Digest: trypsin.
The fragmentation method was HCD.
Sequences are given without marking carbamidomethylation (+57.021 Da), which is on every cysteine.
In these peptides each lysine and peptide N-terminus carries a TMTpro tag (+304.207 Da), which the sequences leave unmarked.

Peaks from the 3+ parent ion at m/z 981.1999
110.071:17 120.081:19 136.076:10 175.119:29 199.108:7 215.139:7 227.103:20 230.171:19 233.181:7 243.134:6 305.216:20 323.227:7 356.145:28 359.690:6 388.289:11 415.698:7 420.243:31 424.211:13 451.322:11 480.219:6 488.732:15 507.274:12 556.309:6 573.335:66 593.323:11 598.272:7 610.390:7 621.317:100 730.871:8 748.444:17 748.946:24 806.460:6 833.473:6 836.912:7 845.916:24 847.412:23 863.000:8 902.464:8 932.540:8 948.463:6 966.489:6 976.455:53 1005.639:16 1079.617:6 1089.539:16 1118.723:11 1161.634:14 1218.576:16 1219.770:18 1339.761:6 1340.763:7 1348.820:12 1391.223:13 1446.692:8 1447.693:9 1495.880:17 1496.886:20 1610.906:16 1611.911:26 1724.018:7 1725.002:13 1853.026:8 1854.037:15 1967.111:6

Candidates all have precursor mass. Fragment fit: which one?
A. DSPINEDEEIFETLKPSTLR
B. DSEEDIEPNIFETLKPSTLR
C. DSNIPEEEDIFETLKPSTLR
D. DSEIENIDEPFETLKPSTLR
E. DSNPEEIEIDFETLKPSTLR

Select E (DSNPEEIEIDFETLKPSTLR). Matched ions (b and y): 12 for A, 12 for B, 17 for C, 12 for D and 19 for E.

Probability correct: 90%
Matched peaks: 120.081 [immonium F]; 175.119 [y1]; 199.108 [PE-CO internal]; 215.139 [TL internal]; 227.103 [PE internal]; 243.134 [EI internal]; 305.216 [cleaved tag]; 356.145 [PEE internal]; 420.243 [b1]; 507.274 [b2]; 556.309 [y5-NH3]; 573.335 [y5]; 593.323 [a3]; 598.272 [PEEIE internal]; 610.390 [y8++]; 621.317 [b3]; 748.444 [y10++]; 748.946 [y10++ 13C]; 847.412 [b5]; 948.463 [a6]; 976.455 [b6]; 1005.639 [y6]; 1089.539 [b7]; 1118.723 [y7]; 1218.576 [b8]; 1219.770 [y8]; 1348.820 [y9]; 1446.692 [b10]; 1447.693 [b10 13C]; 1495.880 [y10]; 1496.886 [y10 13C]; 1610.906 [y11]; 1611.911 [y11 13C]; 1853.026 [y13]; 1854.037 [y13 13C]